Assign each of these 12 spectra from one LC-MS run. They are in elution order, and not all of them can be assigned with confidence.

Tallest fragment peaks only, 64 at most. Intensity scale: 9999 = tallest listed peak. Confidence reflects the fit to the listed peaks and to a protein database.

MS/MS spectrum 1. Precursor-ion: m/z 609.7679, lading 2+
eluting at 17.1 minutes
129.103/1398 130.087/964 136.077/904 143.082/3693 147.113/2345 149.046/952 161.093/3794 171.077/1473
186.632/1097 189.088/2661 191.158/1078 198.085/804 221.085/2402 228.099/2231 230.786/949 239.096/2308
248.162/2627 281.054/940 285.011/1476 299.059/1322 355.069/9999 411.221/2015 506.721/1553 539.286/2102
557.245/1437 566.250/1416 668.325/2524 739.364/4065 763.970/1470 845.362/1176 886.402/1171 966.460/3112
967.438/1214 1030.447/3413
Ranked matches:
- STGSM[Oxidation]AEQYTK 0.99
Modifications: oxidation on M5
Protein: Glucoamylase (glaA, P36914)
Labelled peaks:
739.364 y6
161.093 a2
1030.447 y9
966.460 y9-CH4SO
189.088 b2
248.162 y2
668.325 y5
147.113 y1
228.099 b3-H2O
539.286 y4
411.221 y3
506.721 y9-H2O^2
171.077 b2-H2O
557.245 y10-H2O^2
566.250 y10^2
129.103 y1-H2O
886.402 y7
130.087 y1-NH3
136.077 immonium Y

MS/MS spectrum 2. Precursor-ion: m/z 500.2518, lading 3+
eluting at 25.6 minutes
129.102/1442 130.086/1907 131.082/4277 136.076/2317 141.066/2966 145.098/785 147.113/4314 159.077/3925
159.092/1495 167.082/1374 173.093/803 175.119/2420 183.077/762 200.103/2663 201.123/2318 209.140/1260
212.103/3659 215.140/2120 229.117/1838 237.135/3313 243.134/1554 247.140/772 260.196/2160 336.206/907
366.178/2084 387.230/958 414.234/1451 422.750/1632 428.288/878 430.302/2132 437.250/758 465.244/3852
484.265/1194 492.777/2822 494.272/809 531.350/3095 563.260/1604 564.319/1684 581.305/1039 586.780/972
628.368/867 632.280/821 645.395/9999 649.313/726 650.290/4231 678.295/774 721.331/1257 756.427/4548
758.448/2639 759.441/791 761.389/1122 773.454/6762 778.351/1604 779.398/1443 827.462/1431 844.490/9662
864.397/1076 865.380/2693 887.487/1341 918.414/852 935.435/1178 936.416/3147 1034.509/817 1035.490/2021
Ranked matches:
- VEVHVASGAS[Dehydrated]NYQR 0.80
- VEVHVAS[Dehydrated]GASNYQR 0.05
Protein: DNA, SC003 (AO090003000935, Q2UK66)
Labelled peaks (best match):
465.244 b4
175.119 y1
201.123 a2
136.076 immonium Y
229.117 b2
564.319 b5
563.260 y4-NH3
779.398 b8
935.435 y9
761.389 b8-H2O
864.397 y8
918.414 y9-NH3
632.280 y5-NH3
1034.509 y10
437.250 a4
649.313 y5

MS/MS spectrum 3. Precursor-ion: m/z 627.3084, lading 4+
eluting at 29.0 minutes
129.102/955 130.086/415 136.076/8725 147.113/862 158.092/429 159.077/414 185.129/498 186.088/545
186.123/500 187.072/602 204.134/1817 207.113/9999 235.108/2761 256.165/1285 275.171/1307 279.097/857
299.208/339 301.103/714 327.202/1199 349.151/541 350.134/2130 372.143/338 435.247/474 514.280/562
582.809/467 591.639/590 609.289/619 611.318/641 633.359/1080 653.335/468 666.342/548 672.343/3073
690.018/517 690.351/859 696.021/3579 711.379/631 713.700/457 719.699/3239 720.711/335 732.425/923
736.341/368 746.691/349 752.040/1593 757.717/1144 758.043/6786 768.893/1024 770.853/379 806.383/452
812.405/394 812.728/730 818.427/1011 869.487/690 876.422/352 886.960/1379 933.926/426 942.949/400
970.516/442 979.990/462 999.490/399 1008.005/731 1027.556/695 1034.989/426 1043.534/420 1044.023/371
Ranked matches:
- AYN[Deamidated]AAGGQHVDSIGHGTHVSGTIAGK 0.60
- AYNAAGGQHVDSIGHGTHVSGTIAGK selected as M+1 0.30
- AYNAAGGQ[Deamidated]HVDSIGHGTHVSGTIAGK 0.05
Protein: Alkaline protease 1 (alp1, P12547)
Labelled peaks (best match):
207.113 a2
136.076 immonium Y
758.043 y24^3
696.021 y22^3
719.699 y23^3
672.343 y21^3
235.108 b2
350.134 b3
204.134 y2
886.960 y18^2
275.171 y3
633.359 y7
768.893 y16^2
818.427 y17^2
129.102 y1-H2O
732.425 y8
147.113 y1
279.097 YN[Deamidated] internal
1008.005 y21^2
1027.556 y11
869.487 y9
611.318 y13^2
711.379 y15^2
187.072 N[Deamidated]A internal
591.639 y18^3
514.280 y11^2
186.088 GQ internal
186.123 y2-H2O
185.129 IA internal
435.247 y9^2
653.335 y20^3
582.809 y12^2
158.092 GQ-CO internal
1043.534 y22^2
130.086 y1-NH3
159.077 GT internal
999.490 y21-NH3^2
812.405 y25^3

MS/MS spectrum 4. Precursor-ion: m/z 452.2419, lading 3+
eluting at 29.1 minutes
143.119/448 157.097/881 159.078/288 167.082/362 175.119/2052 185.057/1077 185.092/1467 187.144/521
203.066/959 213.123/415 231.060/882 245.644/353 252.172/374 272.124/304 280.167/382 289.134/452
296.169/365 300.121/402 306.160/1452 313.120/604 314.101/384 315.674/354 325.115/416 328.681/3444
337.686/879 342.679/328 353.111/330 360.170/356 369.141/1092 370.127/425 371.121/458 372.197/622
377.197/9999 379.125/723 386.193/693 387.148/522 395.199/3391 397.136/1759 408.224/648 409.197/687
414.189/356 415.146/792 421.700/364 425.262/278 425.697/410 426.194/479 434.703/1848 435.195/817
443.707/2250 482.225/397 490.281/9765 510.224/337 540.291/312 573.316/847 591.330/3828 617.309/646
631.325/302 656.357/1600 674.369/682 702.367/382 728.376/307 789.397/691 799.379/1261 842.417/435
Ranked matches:
- TGIAAVNSTN[Deamidated]HLR 0.45
Labelled peaks:
175.119 y1
842.417 y7
540.291 y4
728.376 y6
159.078 b2
425.262 y3

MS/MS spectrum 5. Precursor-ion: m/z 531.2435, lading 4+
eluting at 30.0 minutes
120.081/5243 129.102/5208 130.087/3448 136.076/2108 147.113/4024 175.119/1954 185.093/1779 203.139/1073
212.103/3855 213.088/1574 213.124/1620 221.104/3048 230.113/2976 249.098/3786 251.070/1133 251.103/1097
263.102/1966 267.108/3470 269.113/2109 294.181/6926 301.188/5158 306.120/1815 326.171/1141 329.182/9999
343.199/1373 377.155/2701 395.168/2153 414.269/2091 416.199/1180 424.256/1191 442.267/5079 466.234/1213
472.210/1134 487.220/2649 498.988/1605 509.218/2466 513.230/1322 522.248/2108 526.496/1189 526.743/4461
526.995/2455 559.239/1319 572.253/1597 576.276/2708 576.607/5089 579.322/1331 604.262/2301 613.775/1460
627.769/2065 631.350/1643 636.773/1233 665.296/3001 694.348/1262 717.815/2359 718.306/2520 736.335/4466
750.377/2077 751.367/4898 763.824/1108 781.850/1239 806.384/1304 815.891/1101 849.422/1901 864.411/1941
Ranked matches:
- EHGAPEDENRHVGDLGN[Deamidated]FK 0.98
Modifications: deamidation on N17
Protein: Superoxide dismutase [Cu-Zn] (sodC, Q877B5)
Labelled peaks:
294.181 y2
120.081 immonium F
129.102 y1-H2O
576.607 y15^3
751.367 y7
526.743 prec-H2O^4
147.113 y1
249.098 b2-H2O
267.108 b2
130.087 y1-NH3
377.155 b4-H2O
526.995 prec-NH3^4
395.168 b4
627.769 b11-H2O^2
864.411 y15^2
306.120 b3-H2O
498.988 y18^4
579.322 y5
559.239 b10-H2O^2
694.348 y6
636.773 b11^2
466.234 y4
763.824 b14-NH3^2
815.891 y14^2

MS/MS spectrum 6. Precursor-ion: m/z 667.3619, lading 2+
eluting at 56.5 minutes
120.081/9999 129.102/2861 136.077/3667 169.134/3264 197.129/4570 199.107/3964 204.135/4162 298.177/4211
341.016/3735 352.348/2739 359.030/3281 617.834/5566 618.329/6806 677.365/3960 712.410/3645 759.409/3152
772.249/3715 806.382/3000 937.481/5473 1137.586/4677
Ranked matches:
- VPTVLM[Oxidation]SPW[Trp->Kynurenin]VGK 0.85
Modifications: oxidation on M6 and oxidation to kynurenine on W9
Protein: DNA, SC103 (AO090103000073, Q2TYX2)
Labelled peaks:
617.834 y11^2
937.481 y8
197.129 b2
298.177 b3
204.135 y2
199.107 PT internal
677.365 y6
169.134 a2
806.382 y7-H2O
129.102 y1-H2O

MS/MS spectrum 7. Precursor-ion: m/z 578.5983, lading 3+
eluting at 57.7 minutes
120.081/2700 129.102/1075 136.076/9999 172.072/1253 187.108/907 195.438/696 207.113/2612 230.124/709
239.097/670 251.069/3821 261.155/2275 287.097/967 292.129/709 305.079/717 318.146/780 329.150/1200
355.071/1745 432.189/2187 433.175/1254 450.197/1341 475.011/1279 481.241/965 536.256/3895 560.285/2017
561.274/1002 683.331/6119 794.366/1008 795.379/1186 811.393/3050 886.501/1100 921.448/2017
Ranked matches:
- NGDLSVSSYQFGW[Trp->Kynurenin]NR 0.35
Labelled peaks:
136.076 immonium Y
683.331 y5
536.256 y4
811.393 y6
120.081 immonium F
172.072 b2
794.366 y6-NH3
287.097 b3
187.108 SV internal
292.129 YQ internal

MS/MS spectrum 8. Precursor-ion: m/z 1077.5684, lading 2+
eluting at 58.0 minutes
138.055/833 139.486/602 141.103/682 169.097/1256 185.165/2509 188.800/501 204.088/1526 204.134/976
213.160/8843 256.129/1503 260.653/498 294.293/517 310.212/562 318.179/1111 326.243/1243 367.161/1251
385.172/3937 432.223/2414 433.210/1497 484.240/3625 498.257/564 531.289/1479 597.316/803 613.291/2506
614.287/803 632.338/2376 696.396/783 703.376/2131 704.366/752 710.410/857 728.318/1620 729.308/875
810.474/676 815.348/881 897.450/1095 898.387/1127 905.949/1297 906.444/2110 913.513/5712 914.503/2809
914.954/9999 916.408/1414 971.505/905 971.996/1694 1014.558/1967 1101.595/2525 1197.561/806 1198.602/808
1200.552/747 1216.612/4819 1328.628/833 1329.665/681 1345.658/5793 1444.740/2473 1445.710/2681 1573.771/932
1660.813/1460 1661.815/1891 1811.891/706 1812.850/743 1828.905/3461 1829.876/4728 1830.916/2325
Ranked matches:
- VLIPASEVEN[Deamidated]STPLATVNNGK 0.99
Modifications: deamidation on N10
Protein: SspA (sspA, C5H8J4)
Labelled peaks:
914.954 y18^2
213.160 b2
1345.658 y13
913.513 y9
1216.612 y12
385.172 PASE internal
484.240 PASEV internal
1828.905 y18
1101.595 y11
185.165 a2
1444.740 y14
432.223 y4
632.338 y6
703.376 y7
906.444 y18-NH3^2
1014.558 y10
1661.815 y16 M+1
256.129 PAS internal
531.289 y5
1660.813 y16
905.949 y18-H2O^2
169.097 PA internal
326.243 b3
318.179 y3
204.134 y2
1573.771 y15
971.505 y19^2
710.410 b7
1328.628 y13-NH3
1198.602 y12-H2O
1811.891 y18-NH3
141.103 PA-CO internal

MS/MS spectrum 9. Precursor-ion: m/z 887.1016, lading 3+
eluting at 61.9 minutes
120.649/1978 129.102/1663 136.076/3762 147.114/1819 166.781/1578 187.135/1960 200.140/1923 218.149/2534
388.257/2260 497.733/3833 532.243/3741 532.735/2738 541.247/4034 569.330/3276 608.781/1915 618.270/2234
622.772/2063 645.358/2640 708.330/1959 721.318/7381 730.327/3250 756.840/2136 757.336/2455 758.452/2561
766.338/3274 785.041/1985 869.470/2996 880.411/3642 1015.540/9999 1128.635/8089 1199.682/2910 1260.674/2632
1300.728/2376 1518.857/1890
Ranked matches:
- NHHQTYVNSYNTAIEQLQEAVAK selected as M+1 0.98
Modifications: none
Protein: Superoxide dismutase (AO090003001062, Q2UJV1)
Labelled peaks:
1015.540 y9
1128.635 y10
721.318 b12-H2O^2
541.247 b9^2
497.733 b8^2
136.076 immonium Y
532.243 b9-H2O^2
880.411 b7
730.327 b12^2
869.470 y8-NH3
1199.682 y11
532.735 b9-NH3^2
645.358 y6
758.452 y7
218.149 y2
757.336 b13-NH3^2
1300.728 y12
388.257 y4
618.270 b5
756.840 b13-H2O^2
622.772 b10^2
200.140 y2-H2O
147.114 y1
129.102 y1-H2O

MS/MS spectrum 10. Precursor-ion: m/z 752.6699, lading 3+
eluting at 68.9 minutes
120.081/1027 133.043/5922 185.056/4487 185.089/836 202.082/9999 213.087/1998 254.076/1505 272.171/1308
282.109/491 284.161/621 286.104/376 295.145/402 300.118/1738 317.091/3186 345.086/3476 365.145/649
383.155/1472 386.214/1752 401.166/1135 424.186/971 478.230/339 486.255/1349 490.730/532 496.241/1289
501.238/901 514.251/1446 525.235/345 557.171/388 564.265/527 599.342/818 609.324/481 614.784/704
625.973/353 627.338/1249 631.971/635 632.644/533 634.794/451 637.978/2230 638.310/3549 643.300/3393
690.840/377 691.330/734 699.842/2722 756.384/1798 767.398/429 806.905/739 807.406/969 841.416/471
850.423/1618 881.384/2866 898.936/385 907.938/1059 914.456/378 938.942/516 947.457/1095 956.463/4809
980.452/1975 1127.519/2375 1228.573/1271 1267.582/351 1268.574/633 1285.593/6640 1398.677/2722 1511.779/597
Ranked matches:
- SD[Dehydrated]C[Carbamidomethyl]PDSTLLGTFVENHDNPR 0.45
- S[Dehydrated]DC[Carbamidomethyl]PDSTLLGTFVENHDNPR 0.45
Labelled peaks (best match):
1285.593 y11
133.043 immonium C(cam)
956.463 y17^2
185.056 b2
638.310 y17^3 M+1
345.086 b3
643.300 y11^2
317.091 a3
881.384 y7
699.842 y12^2
1398.677 y12
1127.519 y9
637.978 y17^3
213.087 PD internal
980.452 y8
756.384 y13^2
386.214 y3
300.118 PDS internal
850.423 y15^2
514.251 PDSTL internal
272.171 y2
1228.573 y10
627.338 PDSTLL internal
401.166 PDST internal
947.457 y17-H2O^2
907.938 y16^2
120.081 immonium F
807.406 y14^2 M+1
501.238 y4
806.905 y14^2
691.330 y12-NH3^2
614.784 y10^2
1268.574 y11-NH3
490.730 y8^2
564.265 y9^2
282.109 PDS-H2O internal
841.416 y15-H2O^2
557.171 b5
898.936 y16-H2O^2
690.840 y12-H2O^2
1267.582 y11-H2O

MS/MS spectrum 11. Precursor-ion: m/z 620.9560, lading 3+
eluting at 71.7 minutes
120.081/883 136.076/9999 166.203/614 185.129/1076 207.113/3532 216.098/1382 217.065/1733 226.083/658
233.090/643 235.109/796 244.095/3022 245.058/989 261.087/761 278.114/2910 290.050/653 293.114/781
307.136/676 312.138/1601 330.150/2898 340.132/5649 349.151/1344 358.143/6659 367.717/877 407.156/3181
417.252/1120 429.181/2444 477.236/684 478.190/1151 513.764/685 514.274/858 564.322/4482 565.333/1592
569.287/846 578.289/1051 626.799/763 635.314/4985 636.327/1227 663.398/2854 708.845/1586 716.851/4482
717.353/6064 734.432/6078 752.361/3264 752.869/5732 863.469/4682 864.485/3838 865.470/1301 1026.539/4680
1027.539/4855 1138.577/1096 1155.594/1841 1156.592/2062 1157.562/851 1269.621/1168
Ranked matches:
- C[Pyro-carbamidomethyl]TIAYNEYEAVFNRK 0.75
Labelled peaks:
136.076 immonium Y
358.143 b3
734.432 y6
717.353 y11^2 M+1
752.869 y12^2 M+1
340.132 b3-H2O
635.314 y10^2
1027.539 y8 M+1
863.469 y7
1026.539 y8
564.322 y4
716.851 y11^2
207.113 AY-CO internal
752.361 y12^2
407.156 YNE internal
244.095 NE internal
278.114 YN internal
330.150 a3
663.398 y5
429.181 b4
1156.592 y9 M+1
1155.594 y9
217.065 a2
216.098 NE-CO internal
349.151 AYN internal
1269.621 y10
478.190 AYNE internal
417.252 y3
185.129 IA internal
578.289 y9^2
245.058 b2
120.081 immonium F
367.717 y6^2
569.287 y9-H2O^2
235.109 AY internal
293.114 EY internal
626.799 y10-NH3^2
513.764 y8^2
226.083 NE-H2O internal

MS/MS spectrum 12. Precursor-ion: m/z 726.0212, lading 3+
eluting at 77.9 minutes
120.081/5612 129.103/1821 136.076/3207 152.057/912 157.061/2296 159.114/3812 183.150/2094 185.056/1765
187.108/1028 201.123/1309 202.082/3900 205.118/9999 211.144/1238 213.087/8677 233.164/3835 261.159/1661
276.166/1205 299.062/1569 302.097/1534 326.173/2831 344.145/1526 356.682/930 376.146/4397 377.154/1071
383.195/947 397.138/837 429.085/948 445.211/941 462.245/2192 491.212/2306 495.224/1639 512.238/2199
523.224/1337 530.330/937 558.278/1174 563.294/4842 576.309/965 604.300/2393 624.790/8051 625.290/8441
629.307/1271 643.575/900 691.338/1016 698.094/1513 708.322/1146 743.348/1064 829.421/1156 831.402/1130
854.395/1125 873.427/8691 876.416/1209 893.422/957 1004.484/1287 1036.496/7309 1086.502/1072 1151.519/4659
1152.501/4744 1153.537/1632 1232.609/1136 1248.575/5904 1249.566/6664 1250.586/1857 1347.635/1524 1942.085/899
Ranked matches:
- FIDDISANQVENPIDGEISV selected as M+1 0.90
Modifications: none
Protein: DNA, SC010 (AO090010000182, Q2TXE1)
Labelled peaks:
205.118 y2
120.081 immonium F
233.164 a2
604.300 b5
491.212 b4
261.159 b2
1004.484 b9
876.416 b8
829.421 y8
1086.502 b10-NH3
187.108 y2-H2O
691.338 b6

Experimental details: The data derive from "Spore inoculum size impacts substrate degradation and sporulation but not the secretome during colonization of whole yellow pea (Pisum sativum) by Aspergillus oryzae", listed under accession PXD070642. The study covers Lathyrus oleraceus and Aspergillus oryzae RIB40. Sample conditions: material: aqueous extract of colonized pea; time: 7 days; medium: whole yellow pea (solid-state fermentation). Peptides were produced with trypsin as the protease. MS used: Orbitrap Exploris 480.